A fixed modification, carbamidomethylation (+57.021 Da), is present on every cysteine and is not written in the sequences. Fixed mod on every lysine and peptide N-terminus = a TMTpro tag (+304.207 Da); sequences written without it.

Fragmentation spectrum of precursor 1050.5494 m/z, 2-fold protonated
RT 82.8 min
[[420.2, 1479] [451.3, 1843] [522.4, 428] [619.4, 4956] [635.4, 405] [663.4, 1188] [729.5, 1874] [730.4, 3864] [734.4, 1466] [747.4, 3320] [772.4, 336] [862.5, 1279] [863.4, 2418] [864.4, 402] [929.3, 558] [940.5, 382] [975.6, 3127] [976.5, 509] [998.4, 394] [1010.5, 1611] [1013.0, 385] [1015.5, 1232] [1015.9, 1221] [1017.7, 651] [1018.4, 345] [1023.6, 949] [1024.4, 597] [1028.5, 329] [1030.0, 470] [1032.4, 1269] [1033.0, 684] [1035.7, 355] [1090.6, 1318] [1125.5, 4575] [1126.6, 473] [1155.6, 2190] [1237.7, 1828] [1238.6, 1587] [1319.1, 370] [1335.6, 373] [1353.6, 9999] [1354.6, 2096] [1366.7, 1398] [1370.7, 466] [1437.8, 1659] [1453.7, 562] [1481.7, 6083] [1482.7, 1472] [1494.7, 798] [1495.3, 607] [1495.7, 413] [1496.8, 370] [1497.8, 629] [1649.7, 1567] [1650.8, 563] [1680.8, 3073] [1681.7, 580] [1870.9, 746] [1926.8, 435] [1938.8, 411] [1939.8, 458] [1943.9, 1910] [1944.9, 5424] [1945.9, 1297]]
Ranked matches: {"DGWAEFDLDQPAK": 0.99}
Calculated mass: 2099.0821 Da
Mass error: +1.0 ppm
Intensity explained: 72%
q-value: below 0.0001
From protein: Alpha-1,2-mannosidase (KY5_6162c, A0A291QH95)
Protein's organism: Streptomyces formicae
Peaks accounted for: 420.2 [b1]; 451.3 [y1]; 522.4 [y2]; 619.4 [y3]; 635.4 [a3]; 663.4 [b3]; 729.5 [y4-H2O]; 730.4 [y4-NH3]; 734.4 [b4]; 747.4 [y4]; 862.5 [y5]; 863.4 [b5]; 864.4 [b5 isotope]; 975.6 [y6]; 976.5 [y6 isotope]; 1010.5 [b6]; 1090.6 [y7]; 1125.5 [b7]; 1126.6 [b7 isotope]; 1237.7 [y8]; 1238.6 [b8]; 1335.6 [b9-H2O]; 1353.6 [b9]; 1354.6 [b9 isotope]; 1366.7 [y9]; 1437.8 [y10]; 1453.7 [a10]; 1481.7 [b10]; 1482.7 [b10 isotope]; 1649.7 [b12]; 1650.8 [b12 isotope]; 1680.8 [y12]; 1681.7 [y12 isotope]

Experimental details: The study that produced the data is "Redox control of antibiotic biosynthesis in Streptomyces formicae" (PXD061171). The sample was prepared from Streptomyces formicae. Sample details: material: whole-cell biomass; medium: SFM agar; time: 5 days growth. The digestion used trypsin. MS/MS on Orbitrap Eclipse, fragmentation by CID. Fragment masses are of low resolution, good to about 0.5 m/z.